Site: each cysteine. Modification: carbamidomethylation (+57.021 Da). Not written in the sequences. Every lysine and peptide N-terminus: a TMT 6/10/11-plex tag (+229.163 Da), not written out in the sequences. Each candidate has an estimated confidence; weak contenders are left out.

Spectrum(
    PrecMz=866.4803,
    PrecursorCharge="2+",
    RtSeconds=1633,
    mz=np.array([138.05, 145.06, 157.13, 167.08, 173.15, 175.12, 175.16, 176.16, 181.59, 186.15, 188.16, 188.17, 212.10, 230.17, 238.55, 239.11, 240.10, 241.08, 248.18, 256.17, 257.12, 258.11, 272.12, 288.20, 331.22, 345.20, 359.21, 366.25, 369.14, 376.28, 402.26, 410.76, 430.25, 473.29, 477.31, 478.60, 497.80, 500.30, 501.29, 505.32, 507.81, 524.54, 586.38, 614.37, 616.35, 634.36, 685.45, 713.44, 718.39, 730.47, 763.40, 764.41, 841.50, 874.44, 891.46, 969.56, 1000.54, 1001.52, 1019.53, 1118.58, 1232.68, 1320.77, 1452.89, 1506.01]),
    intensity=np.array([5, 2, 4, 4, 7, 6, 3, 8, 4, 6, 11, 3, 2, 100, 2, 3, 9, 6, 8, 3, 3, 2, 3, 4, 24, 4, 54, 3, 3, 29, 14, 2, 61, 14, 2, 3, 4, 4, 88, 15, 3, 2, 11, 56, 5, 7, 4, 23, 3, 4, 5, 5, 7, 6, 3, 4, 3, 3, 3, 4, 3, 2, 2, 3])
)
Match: EAALVQQEEEK [99%]
Molecular formula: C69[13C]8H128N16[15N]2O26; Calculated mass: 1730.9456 Da; Mass error: +0.2 ppm; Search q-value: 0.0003; Protein match: Spliceosome associated factor 3, U4/U6 recycling protein (Sart3, D3ZAS8); Precursor neutral mass: 1730.946 Da; Order not fixed by the main ion series: none
Fragment assignments: {"intact tag": 230.17, "internal QE-H2O": 240.10, "internal AAL": 256.17, "internal QQ": 257.12, "internal QE": 258.11, "a1": 331.22, "b1": 359.21, "y1": 376.28, "a2": 402.26, "b2": 430.25, "a3": 473.29, "b3": 501.29, "y2": 505.32, "a4": 586.38, "b4": 614.37, "y3-H2O": 616.35, "y3": 634.36, "a5": 685.45, "b5": 713.44, "y4": 763.40, "b6": 841.50, "y5-NH3": 874.44, "y5": 891.46, "b7": 969.56, "y6": 1019.53, "y7": 1118.58}

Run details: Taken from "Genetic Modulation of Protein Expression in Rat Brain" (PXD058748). The sample was taken from Rattus norvegicus. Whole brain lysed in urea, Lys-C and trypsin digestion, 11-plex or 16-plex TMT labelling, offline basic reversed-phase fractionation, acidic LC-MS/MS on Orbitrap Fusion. The digesting enzyme was trypsin. Note that the data were acquired on Orbitrap Fusion with HCD fragmentation.